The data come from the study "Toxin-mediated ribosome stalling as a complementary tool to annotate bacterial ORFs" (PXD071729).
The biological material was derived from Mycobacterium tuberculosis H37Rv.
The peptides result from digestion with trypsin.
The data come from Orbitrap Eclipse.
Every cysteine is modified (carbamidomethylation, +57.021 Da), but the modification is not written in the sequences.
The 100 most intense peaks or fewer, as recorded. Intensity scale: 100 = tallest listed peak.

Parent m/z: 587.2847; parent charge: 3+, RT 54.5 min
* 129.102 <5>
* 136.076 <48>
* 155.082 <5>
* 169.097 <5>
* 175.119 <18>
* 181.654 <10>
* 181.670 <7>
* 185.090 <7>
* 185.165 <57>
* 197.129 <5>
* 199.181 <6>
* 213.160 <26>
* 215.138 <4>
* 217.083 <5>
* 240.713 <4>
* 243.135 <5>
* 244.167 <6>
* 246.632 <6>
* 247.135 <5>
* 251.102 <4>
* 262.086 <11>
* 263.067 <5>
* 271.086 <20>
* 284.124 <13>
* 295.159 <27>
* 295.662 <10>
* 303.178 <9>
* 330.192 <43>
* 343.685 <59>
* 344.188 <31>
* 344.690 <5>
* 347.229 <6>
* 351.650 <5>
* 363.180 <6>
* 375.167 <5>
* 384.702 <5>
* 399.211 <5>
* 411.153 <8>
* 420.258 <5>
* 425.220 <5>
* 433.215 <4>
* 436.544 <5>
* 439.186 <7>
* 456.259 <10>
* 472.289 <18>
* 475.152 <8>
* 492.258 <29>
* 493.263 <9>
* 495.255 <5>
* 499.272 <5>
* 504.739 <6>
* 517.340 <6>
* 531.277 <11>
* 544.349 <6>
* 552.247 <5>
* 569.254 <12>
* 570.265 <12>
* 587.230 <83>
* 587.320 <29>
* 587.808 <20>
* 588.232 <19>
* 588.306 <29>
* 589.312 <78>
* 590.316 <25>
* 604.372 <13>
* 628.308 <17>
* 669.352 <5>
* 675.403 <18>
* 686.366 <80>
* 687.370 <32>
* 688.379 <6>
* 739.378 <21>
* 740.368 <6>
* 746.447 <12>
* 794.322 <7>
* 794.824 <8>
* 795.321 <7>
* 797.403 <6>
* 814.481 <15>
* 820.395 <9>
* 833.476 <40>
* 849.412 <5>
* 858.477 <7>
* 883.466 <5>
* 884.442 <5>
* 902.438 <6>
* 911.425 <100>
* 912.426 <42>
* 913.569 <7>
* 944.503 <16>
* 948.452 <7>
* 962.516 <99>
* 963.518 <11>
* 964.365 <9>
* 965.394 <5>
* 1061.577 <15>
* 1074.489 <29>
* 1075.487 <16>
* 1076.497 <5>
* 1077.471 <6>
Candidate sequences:
1. GDLRGEPADYPPPGYR (strong)
Modifications: none | Error: -0.2 ppm | Explained intensity: 42% | Backbone bonds with an ion: 7 of 15 | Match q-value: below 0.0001 | Protein match: Cell division protein SepF (sepF, P9WGJ5) | Location: 59-74 | Neutral mass: 1758.832 Da
Identified fragments: 175.119 y1 | 492.258 y4 | 246.632 y4++ | 589.312 y5 | 295.159 y5++ | 686.366 y6 | 343.685 y6++ | 425.220 y7++ | 628.308 b6 | 363.180 b7++ | 911.425 b9 | 1074.489 b10 | 284.124 int. GEP | 456.259 int. LRGE | 136.076 imm. Y | 295.662 y5++ 13C | 344.188 y6++ 13C | 344.690 y6++ 13C2 | 493.263 y4 13C | 590.316 y5 13C | 687.370 y6 13C | 688.379 y6 13C2 | 912.426 b9 13C | 1075.487 b10 13C | 1076.497 b10 13C2